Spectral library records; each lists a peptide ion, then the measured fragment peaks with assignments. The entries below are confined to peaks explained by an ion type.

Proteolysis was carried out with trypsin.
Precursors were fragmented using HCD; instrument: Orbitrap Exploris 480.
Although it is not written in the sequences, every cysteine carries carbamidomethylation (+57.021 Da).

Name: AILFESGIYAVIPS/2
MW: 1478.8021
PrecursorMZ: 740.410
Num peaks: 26
120.081 35 F immonium
136.076 20 Y immonium
143.118 4 internal GI-28
157.133 10 a2
171.113 3 internal GI
183.149 4 internal IP-28
185.092 2 y2-18
185.128 11 b2
185.165 5 internal VI-28
199.181 8 internal IL-28
203.103 100 y2
207.113 3 internal YA-28
211.145 3 internal IP
213.160 3 internal VI
227.176 7 internal IL
233.165 11 internal LF-28
235.108 3 internal YA
261.160 5 internal LF
277.156 3 internal IY
298.213 6 b3
316.187 4 y3
700.365 3 b7-18
718.372 7 b7
831.462 6 b8
994.524 3 b9
1065.553 3 b10
Confidence in the match: almost certain

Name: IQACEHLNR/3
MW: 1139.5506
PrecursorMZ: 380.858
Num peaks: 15
110.071 100 H immonium
112.087 17 R-17 immonium
133.043 21 C(cam) immonium
158.092 15 y1-17
175.119 78 y1
270.158 27 y4^2
289.162 40 y2
402.245 64 y3
414.692 20 y6^2
450.210 57 y7^2
505.236 47 y8-18^2
505.729 85 y8-17^2
539.306 69 y4
668.346 57 y5
828.379 28 y6
Confidence in the match: almost certain

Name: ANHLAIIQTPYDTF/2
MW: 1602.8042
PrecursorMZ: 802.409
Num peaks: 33
110.071 20 H immonium
120.081 42 F immonium
136.076 39 Y immonium
166.086 26 y1
171.113 8 internal TP-28
189.087 12 internal DT-28
199.108 8 internal TP
199.181 12 internal II-28
217.082 26 internal DT
227.176 10 internal II
233.129 41 internal PY-28
242.150 9 internal IQ
249.124 11 y2-18
261.124 23 internal PY
267.134 35 y2
305.136 10 b3-18
323.146 45 b3
364.151 17 y3-18
376.150 79 internal PYD
408.236 11 a4
436.230 52 b4
477.198 47 internal TPYD
490.240 11 b5-17
507.267 100 b5
592.356 16 a6
603.324 11 b6-17
620.351 96 b6
624.263 22 y5-18
642.276 48 y5
733.435 49 b7
743.324 12 y6
861.493 27 b8
944.533 19 b9-18
Confidence in the match: almost certain

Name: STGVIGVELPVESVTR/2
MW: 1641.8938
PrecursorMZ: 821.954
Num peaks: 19
175.119 18 y1
189.087 8 b2
228.098 25 b3-18
240.135 8 internal TGV-18
246.109 19 b3
258.145 15 internal TGV
286.139 14 internal GVE
317.182 34 a4
327.166 8 b4-18
345.177 33 b4
399.224 12 internal IGVE
458.262 7 b5
462.267 11 y4
787.431 65 y7
900.517 29 y8
1029.557 57 y9
1128.626 19 y10
1185.647 100 y11
1298.732 47 y12
Confidence in the match: almost certain

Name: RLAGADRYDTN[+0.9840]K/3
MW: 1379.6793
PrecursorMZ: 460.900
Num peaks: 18
112.087 17 R-17 immonium
129.102 100 y1-18
130.086 52 y1-17
136.076 27 Y immonium
147.113 58 y1
363.189 8 y3
370.712 11 b7^2
398.251 7 b4
454.899 7 precursor-18^3
501.244 13 b9-17^2
509.757 88 b9^2
551.275 11 b10-18^2
560.282 13 b10^2
584.316 19 b6
608.789 10 b11-18^2
609.281 12 b11-17^2
617.795 73 b11^2
723.389 8 b7-17
Confidence in the match: almost certain

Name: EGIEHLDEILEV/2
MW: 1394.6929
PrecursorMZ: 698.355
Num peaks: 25
110.071 19 H immonium
118.086 18 y1
215.139 19 internal IE-28
229.119 95 y2-18
243.134 36 internal IE
247.130 10 y2
300.155 7 b3
462.209 6 b8^2
538.260 6 a5
548.245 8 b5-18
566.256 16 b5
651.345 6 a6
661.329 9 b6-18
679.342 21 b6
776.357 19 b7-18
794.368 22 b7
895.416 7 a8
905.398 30 b8-18
923.410 100 b8
1008.499 17 a9
1018.482 24 b9-18
1036.495 90 b9
1131.561 7 b10-18
1149.578 21 b10
1278.622 6 b11
Confidence in the match: almost certain